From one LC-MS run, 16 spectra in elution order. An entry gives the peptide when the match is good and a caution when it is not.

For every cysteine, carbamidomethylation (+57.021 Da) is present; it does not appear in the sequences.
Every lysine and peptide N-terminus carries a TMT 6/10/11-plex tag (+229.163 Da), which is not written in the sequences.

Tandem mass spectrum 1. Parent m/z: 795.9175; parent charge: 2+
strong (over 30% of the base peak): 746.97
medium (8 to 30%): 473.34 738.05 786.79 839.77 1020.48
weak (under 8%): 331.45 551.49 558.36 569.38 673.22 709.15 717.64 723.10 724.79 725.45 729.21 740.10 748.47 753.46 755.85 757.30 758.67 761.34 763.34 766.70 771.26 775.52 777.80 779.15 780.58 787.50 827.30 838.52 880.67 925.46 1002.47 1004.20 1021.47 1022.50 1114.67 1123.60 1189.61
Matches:
  THTPSPTS(+79.97)PK [high]
  THTPSPT(+79.97)SPK [very low]
Calculated monoisotopic mass: 1589.8220 Da | Matched intensity: 59% | Cleavages seen: 4 of 9 | Observed mass: 1589.820 Da | Stretches of unproven order: T1-T3, P6-S8, P9-K10
Peak identities for the leading candidate: 746.97 [p-H3PO4^2], 473.34 [y(2)], 786.79 [p-H2O^2], 1020.48 [b(8)-H3PO4], 569.38 [b(3)], 1021.47 [b(8)-H3PO4 iso1], 725.45 [a(5)], 925.46 [y(6)], 753.46 [b(5)]

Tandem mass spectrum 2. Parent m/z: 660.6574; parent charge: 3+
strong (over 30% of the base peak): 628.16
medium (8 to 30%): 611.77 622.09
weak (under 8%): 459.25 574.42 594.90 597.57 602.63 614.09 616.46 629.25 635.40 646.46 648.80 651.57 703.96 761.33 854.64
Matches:
  KS(+79.97)STSFDDDAGRR [low]
  KSS(+79.97)TSFDDDAGRR [very low]
  KSSTS(+79.97)FDDDAGRR [very low]
  KSST(+79.97)SFDDDAGRR [very low]
Observed mass: 1978.950 Da
Peak identities for the leading candidate: 628.16 [p-H3PO4^3], 614.09 [y(11)^2], 646.46 [b(7)^2]

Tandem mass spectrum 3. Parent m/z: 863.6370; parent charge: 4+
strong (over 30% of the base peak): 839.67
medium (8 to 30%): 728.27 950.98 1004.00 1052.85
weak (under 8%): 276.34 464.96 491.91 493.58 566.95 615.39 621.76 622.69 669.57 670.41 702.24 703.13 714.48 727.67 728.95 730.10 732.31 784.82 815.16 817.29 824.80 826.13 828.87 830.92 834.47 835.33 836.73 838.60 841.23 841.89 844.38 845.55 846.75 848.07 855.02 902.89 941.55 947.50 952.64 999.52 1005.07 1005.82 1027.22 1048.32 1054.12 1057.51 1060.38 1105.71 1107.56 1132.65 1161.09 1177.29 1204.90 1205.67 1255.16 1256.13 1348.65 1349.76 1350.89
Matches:
  VDNSSLTGESEPQTRS(+79.97)PDCTHDNPLETR [moderate]
  VDNSSLTGESEPQT(+79.97)RSPDCTHDNPLETR [very low]
Observed mass: 3450.519 Da
Peak identities for the leading candidate: 1004.00 [y(16)^2], 728.27 [y(12)^2], 1052.85 [y(17)^2], 845.55 [b(6)], 844.38 [y(7)], 846.75 [b(6) iso1], 1105.71 [b(18)^2], 732.31 [b(5)], 1348.65 [b(11)], 1349.76 [b(11) iso1], 276.34 [y(2)], 1255.16 [y(22)-H3PO4^2], 1132.65 [b(9)], 615.39 [y(5)]

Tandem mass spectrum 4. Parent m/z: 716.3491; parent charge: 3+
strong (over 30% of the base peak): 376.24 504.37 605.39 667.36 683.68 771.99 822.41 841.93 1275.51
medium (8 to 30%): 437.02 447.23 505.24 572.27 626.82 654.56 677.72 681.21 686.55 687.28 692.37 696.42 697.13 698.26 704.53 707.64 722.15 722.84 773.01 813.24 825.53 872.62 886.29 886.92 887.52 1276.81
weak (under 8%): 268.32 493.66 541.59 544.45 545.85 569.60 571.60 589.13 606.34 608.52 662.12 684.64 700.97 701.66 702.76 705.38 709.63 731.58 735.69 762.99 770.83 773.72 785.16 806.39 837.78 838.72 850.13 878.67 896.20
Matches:
  M(+15.99)SESLDT(+79.97)ADPAVTGAK [low]
  M(+15.99)SES(+79.97)LDTADPAVTGAK [very low]
  M(+15.99)S(+79.97)ESLDTADPAVTGAK [very low]
Observed mass: 2146.025 Da
Peak identities for the leading candidate: 771.99 [b(12)^2], 683.68 [p-H3PO4^3], 605.39 [y(4)], 504.37 [y(3)], 841.93 [b(14)-H2O^2 or y(14)^2], 822.41 [b(13)^2], 376.24 [y(1)], 1275.51 [b(9)], 886.29 [b(15)^2 or y(15)^2], 447.23 [y(2)], 677.72 [y(11)^2 or b(10)-H2O^2], 704.53 [y(5)], 687.28 [b(10)^2], 437.02 [y(7)^2], 505.24 [y(3) iso1], 872.62 [y(7)], 606.34 [y(4) iso1], 705.38 [y(5) iso1], 762.99 [b(12)-H2O^2]

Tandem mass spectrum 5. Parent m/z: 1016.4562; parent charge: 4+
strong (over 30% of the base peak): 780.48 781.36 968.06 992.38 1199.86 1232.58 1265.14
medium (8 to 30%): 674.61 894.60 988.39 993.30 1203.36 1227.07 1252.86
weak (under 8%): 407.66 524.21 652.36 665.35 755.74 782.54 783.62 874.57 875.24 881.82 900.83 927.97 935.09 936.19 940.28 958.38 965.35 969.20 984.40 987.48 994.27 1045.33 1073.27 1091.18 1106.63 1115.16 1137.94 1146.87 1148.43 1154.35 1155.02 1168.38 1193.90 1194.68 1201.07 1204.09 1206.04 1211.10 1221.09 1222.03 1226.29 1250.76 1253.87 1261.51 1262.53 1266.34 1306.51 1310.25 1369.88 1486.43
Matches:
  KVQIPVSHPDPEPVSDNEDDS(+79.97)Y(+79.97)DEEVHDPR [low]
  KVQIPVSHPDPEPVS(+79.97)DNEDDS(+79.97)YDEEVHDPR [low]
  KVQIPVSHPDPEPVS(+79.97)DNEDDSY(+79.97)DEEVHDPR [very low]
Observed mass: 4061.796 Da
Peak identities for the leading candidate: 992.38 [p-H3PO4^4], 780.48 [b(10)^2], 674.61 [b(8)^2], 1252.86 [y(20)^2], 1203.36 [y(20)-H3PO4^2], 1155.02 [y(19)-H3PO4^2], 524.21 [y(4)]

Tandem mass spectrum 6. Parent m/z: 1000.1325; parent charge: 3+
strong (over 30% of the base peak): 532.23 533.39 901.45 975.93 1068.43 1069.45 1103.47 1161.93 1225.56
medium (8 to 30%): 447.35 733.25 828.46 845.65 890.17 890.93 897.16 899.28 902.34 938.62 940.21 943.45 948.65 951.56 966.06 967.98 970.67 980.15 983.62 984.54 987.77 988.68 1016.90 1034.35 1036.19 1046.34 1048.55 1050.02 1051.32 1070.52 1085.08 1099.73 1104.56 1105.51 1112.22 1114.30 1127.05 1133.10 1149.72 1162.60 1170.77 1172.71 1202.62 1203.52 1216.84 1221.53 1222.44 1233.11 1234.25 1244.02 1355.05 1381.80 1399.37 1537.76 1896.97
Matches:
  TVS(+79.97)VEGDAPGSDLSTAVDSPGSQPPYR [moderate]
  T(+79.97)VSVEGDAPGSDLSTAVDSPGSQPPYR [very low]
Observed mass: 2997.376 Da
Peak identities for the leading candidate: 532.23 [y(4)], 1068.43 [b(8)], 1103.47 [y(10)], 901.45 [y(8)], 1069.45 [b(8) iso1], 533.39 [y(4) iso1], 966.06 [y(19)^2], 948.65 [b(17)^2], 1202.62 [y(11)], 1104.56 [y(10) iso1], 1234.25 [b(23)^2], 1203.52 [y(11) iso1], 902.34 [y(8) iso1], 845.65 [y(16)^2], 1537.76 [b(13)]

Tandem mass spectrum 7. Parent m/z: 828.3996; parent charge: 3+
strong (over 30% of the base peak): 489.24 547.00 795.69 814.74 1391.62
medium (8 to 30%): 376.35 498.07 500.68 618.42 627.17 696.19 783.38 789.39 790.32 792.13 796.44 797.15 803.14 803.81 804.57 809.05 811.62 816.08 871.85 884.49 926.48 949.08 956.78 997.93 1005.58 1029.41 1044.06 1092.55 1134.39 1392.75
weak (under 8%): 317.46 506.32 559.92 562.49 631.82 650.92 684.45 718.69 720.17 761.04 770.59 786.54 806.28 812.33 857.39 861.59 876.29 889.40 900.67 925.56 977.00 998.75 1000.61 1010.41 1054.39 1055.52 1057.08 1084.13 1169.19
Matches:
  SPPEM(+15.99)LESDCPS(+79.97)PLELK [very high]
Calculated monoisotopic mass: 2482.1778 Da | Matched intensity: 52% | Cleavages seen: 8 of 16 | Observed mass: 2482.177 Da | Stretches of unproven order: P2-E7, P11-L14
Peak identities: 547.00 [y(7)^2], 795.69 [p-H3PO4^3], 1391.62 [b(10)], 489.24 [y(2)], 1092.55 [y(7)], 949.08 [b(15)-H3PO4^2], 1392.75 [b(10) iso1], 997.93 [b(15)^2], 884.49 [b(14)-H3PO4^2], 498.07 [y(7)-H3PO4^2 or y(6)^2], 1029.41 [b(7)], 811.62 [y(5)-NH3], 627.17 [y(8)^2], 618.42 [y(3)], 376.35 [y(1)], 783.38 [y(11)-H2O^2], 696.19 [b(10)^2], 1005.58 [b(16)-H3PO4^2], 1054.39 [b(16)^2], 1084.13 [y(16)^2], 684.45 [y(9)^2]

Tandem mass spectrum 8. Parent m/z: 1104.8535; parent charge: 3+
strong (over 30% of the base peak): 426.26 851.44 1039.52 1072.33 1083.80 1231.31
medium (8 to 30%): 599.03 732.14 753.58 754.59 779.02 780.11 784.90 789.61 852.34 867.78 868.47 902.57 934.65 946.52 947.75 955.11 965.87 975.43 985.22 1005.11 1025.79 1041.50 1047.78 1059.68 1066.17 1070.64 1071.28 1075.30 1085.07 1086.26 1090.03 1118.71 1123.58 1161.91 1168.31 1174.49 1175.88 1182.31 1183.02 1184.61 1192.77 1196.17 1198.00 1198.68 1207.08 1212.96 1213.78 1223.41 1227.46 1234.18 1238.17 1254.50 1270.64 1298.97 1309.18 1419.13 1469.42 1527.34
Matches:
  FPVREDLS(+79.97)DVTDEDT(+79.97)GPAQPPPPSK [low]
  FPVREDLSDVT(+79.97)DEDT(+79.97)GPAQPPPPSK [very low]
  FPVREDLS(+79.97)DVT(+79.97)DEDTGPAQPPPPSK [very low]
Observed mass: 3311.539 Da
Peak identities for the leading candidate: 1072.33 [p-H3PO4^3], 851.44 [y(6)], 1083.80 [b(16)^2], 1231.31 [b(20)-H3PO4^2 or b(19)^2], 426.26 [y(6)^2], 852.34 [y(6) iso1], 754.59 [y(5)], 784.90 [b(11)^2], 1118.71 [b(18)-H3PO4^2], 1469.42 [b(24)^2], 1270.64 [b(9)-H3PO4]

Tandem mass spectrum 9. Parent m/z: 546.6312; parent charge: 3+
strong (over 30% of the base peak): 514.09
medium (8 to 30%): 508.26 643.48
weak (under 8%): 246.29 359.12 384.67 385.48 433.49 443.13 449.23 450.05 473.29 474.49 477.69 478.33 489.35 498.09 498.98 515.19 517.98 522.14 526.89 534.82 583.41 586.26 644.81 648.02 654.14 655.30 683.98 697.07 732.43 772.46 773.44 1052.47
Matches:
  VAS(+79.97)VSLEGLNLAR [moderate]
  VASVS(+79.97)LEGLNLAR [very low]
Observed mass: 1636.872 Da
Peak identities for the leading candidate: 514.09 [p-H3PO4^3], 643.48 [y(6)], 449.23 [b(7)-H3PO4^2], 697.07 [b(11)^2], 583.41 [b(9)^2], 473.29 [y(4)], 384.67 [b(6)-H3PO4^2], 732.43 [b(12)^2], 586.26 [y(5)], 526.89 [b(8)^2], 772.46 [y(7)], 246.29 [y(2)], 517.98 [b(8)-H2O^2], 773.44 [y(7) iso1]

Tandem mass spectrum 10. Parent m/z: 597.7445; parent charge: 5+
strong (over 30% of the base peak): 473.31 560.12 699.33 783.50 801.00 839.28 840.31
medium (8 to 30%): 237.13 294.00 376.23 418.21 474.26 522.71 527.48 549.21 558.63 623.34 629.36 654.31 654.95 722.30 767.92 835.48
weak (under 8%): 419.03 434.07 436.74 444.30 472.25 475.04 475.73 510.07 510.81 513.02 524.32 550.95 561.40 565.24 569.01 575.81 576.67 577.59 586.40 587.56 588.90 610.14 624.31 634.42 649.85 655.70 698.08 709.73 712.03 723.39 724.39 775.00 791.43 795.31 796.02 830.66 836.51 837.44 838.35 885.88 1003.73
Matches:
  S(+79.97)VSLVKDEPALPPEGELVLPK [low]
  SVS(+79.97)LVKDEPALPPEGELVLPK [low]
Observed mass: 2983.686 Da
Peak identities for the leading candidate: 473.31 [y(2)], 699.33 [b(8)^2], 839.28 [b(12)-H3PO4^2 or b(11)^2], 654.31 [y(10)^2], 474.26 [y(2) iso1], 237.13 [y(2)^2], 294.00 [y(3)^2], 376.23 [y(1)], 586.40 [y(3)], 565.24 [b(3)-H2O], 649.85 [b(8)-H3PO4^2]

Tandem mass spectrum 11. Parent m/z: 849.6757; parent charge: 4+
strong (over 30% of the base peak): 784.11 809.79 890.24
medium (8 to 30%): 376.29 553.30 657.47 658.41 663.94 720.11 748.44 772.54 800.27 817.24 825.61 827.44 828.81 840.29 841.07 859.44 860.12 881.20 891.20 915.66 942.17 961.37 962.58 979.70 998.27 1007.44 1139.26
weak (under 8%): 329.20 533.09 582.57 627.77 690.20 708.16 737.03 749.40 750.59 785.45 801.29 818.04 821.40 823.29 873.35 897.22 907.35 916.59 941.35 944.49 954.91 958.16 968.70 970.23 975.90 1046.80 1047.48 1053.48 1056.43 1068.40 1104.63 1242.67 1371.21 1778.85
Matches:
  QVS(+79.97)VTNDGSQLGALVPSECGDLSDPALK [low]
  QVSVT(+79.97)NDGSQLGALVPSECGDLSDPALK [very low]
  QVSVTNDGS(+79.97)QLGALVPSECGDLSDPALK [very low]
Observed mass: 3394.674 Da
Peak identities for the leading candidate: 809.79 [y(13)^2], 890.24 [b(15)^2], 784.11 [b(13)^2], 657.47 [y(4)], 376.29 [y(1)], 720.11 [b(11)^2], 979.70 [y(17)^2], 825.61 [p-H3PO4^4], 748.44 [b(12)^2], 772.54 [y(5)], 915.66 [y(15)^2], 658.41 [y(4) iso1], 881.20 [b(15)-H2O^2], 859.44 [y(6)], 942.17 [y(16)-H2O^2], 1046.80 [b(18)^2], 1778.85 [b(15)], 1053.48 [b(7)], 329.20 [y(4)^2]

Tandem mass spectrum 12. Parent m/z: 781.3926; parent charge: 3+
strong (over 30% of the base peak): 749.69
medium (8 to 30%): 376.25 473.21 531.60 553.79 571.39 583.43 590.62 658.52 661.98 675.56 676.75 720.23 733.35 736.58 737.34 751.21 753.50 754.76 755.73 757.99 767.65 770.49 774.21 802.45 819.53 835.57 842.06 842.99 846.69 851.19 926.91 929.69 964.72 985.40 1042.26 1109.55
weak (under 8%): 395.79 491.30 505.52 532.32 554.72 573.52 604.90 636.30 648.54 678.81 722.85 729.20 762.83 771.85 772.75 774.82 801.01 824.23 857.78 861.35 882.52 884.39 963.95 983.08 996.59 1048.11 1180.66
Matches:
  SGSIVELLAGGGSS(+79.97)CSPVLSR [very low]
  SGSIVELLAGGGSSCS(+79.97)PVLSR [very low]
  SGS(+79.97)IVELLAGGGSSCSPVLSR [very low]
  S(+79.97)GSIVELLAGGGSSCSPVLSR [very low]
Observed mass: 2341.156 Da
Peak identities for the leading candidate: 842.99 [b(15)^2], 658.52 [y(6)], 571.39 [y(5)], 835.57 [y(16)^2], 985.40 [y(8)], 964.72 [y(20)-H3PO4^2], 802.45 [b(6)], 573.52 [y(12)-H3PO4^2]

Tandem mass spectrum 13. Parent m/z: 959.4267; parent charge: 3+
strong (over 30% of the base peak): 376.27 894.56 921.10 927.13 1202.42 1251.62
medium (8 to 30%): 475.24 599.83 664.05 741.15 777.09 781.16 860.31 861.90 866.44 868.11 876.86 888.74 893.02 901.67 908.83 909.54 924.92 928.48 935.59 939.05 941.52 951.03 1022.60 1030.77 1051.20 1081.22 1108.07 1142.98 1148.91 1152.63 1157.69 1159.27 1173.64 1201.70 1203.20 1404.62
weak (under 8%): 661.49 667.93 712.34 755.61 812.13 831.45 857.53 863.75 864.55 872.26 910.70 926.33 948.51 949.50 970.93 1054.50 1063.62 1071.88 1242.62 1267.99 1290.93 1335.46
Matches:
  VAELEEEQS(+79.97)QGSS(+79.97)SYSDWVK [very low]
  VAELEEEQS(+79.97)QGSSS(+79.97)YSDWVK [very low]
  VAELEEEQS(+79.97)QGS(+79.97)SSYSDWVK [very low]
  VAELEEEQSQGS(+79.97)S(+79.97)SYSDWVK [very low]
Observed mass: 2875.258 Da
Peak identities for the leading candidate: 927.13 [p-H3PO4^3], 376.27 [y(1)], 1202.42 [b(19)-H3PO4^2], 1201.70 [b(18)^2], 876.86 [b(14)-H3PO4^2], 475.24 [y(2)], 777.09 [y(11)^2], 1157.69 [b(8)], 664.05 [y(10)-H3PO4^2], 860.31 [y(12)^2], 1051.20 [b(16)^2], 1152.63 [b(18)-H3PO4^2], 755.61 [b(11)^2], 661.49 [y(3)]

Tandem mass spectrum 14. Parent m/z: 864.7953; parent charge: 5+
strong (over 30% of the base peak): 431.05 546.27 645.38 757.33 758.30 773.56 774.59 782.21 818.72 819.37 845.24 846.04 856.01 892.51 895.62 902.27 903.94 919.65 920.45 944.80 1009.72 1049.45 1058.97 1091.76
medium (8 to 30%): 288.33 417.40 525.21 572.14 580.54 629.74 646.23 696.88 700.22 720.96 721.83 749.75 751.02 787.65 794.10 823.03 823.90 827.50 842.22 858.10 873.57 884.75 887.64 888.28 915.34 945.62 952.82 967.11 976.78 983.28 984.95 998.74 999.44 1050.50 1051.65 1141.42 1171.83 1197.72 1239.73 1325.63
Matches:
  SAKDS(+79.97)DDEEEVVHVDRDHFMDEFFEQVEEIR [moderate]
  S(+79.97)AKDSDDEEEVVHVDRDHFMDEFFEQVEEIR [very low]
Observed mass: 4318.940 Da
Peak identities for the leading candidate: 1049.45 [y(8)], 546.27 [y(4)], 773.56 [y(6)], 645.38 [y(5)], 902.27 [y(7)], 431.05 [b(4)^2], 845.24 [p-H3PO4^5], 288.33 [y(2)], 999.44 [b(21)^3 or a(5)], 1325.63 [y(10)], 823.03 [b(10)^2], 1239.73 [y(19)^2], 525.21 [y(8)^2], 646.23 [y(5) iso1], 417.40 [y(3)], 720.96 [y(11)^2], 572.14 [b(6)^2], 580.54 [b(7)-H3PO4^2], 1050.50 [y(8) iso1]

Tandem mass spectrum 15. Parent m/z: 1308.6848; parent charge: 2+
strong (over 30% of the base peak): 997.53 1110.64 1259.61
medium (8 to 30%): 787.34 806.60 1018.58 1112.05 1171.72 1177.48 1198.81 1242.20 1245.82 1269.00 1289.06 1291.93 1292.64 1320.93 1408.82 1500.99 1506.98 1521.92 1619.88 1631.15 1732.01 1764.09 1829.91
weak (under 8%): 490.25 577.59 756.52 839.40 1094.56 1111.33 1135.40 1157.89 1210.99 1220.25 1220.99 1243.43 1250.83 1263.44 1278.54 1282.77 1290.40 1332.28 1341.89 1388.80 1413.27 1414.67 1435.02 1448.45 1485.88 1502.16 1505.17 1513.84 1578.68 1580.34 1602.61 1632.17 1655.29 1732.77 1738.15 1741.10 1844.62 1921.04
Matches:
  MESPIPILPLPT(+79.97)PDAETEK [very high]
Calculated monoisotopic mass: 2615.3575 Da | Matched intensity: 53% | Cleavages seen: 7 of 18 | Observed mass: 2615.355 Da | Stretches of unproven order: M1-E2, S3-I5, P6-I7, P9-L10, P11-T12, P13-D14, A15-K19
Peak identities: 1259.61 [p-H3PO4^2], 997.53 [b(7)], 1110.64 [b(8)], 787.34 [b(5)], 1506.98 [y(11)], 1500.99 [b(12)-H3PO4], 1408.82 [y(11)-H3PO4], 1018.58 [y(7)], 1829.91 [y(14)], 1521.92 [y(12)-H3PO4], 1320.93 [b(10)], 806.60 [y(5)], 1619.88 [y(12)], 1732.01 [y(14)-H3PO4], 1198.81 [y(9)-H3PO4], 1502.16 [b(12)-H3PO4 iso1], 1278.54 [y(9)-H2O], 490.25 [b(2)]

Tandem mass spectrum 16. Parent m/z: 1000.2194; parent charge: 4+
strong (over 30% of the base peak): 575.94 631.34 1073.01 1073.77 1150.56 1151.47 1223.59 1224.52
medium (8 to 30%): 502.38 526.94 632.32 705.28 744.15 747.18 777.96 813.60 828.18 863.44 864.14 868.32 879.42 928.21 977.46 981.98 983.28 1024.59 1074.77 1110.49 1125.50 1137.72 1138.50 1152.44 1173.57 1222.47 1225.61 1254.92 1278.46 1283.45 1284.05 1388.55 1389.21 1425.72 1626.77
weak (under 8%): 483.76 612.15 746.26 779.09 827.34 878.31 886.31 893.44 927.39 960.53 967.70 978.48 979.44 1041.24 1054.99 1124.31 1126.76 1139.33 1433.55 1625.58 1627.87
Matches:
  EGS(+79.97)LGDELLPLGYAEPEPQEGASAGAPSPTLELAS(+79.97)R [low]
  EGS(+79.97)LGDELLPLGYAEPEPQEGASAGAPS(+79.97)PTLELASR [very low]
  EGS(+79.97)LGDELLPLGYAEPEPQEGASAGAPSPT(+79.97)LELASR [very low]
Observed mass: 3996.848 Da
Peak identities for the leading candidate: 1223.59 [b(9)], 1073.01 [y(21)^2], 1150.56 [y(10)], 1151.47 [y(10) iso1], 575.94 [y(10)^2], 1137.72 [y(22)^2], 1389.21 [b(25)^2], 1110.49 [b(8)], 1388.55 [y(27)^2], 1254.92 [y(24)^2], 1125.50 [b(9)-H3PO4], 1626.77 [b(14)-H3PO4], 1278.46 [y(12)], 1024.59 [y(20)^2], 868.32 [b(6)], 1283.45 [y(25)^2], 526.94 [y(10)-H3PO4^2], 1433.55 [b(11)], 1627.87 [b(14)-H3PO4 iso1], 483.76 [y(8)^2], 1124.31 [y(23)-H3PO4^2]

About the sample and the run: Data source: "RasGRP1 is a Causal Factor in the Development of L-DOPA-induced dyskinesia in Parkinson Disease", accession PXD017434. Taxon: Mus musculus. Sample details: material: striatum; treatment: L-DOPA; extract: phosphopeptide enrichment (Fe-NTA). For digestion, trypsin was used. The peptide ions were fragmented by CID; the mass spectrometer was Orbitrap Fusion. The fragment scans are low resolution (about ±0.5 m/z).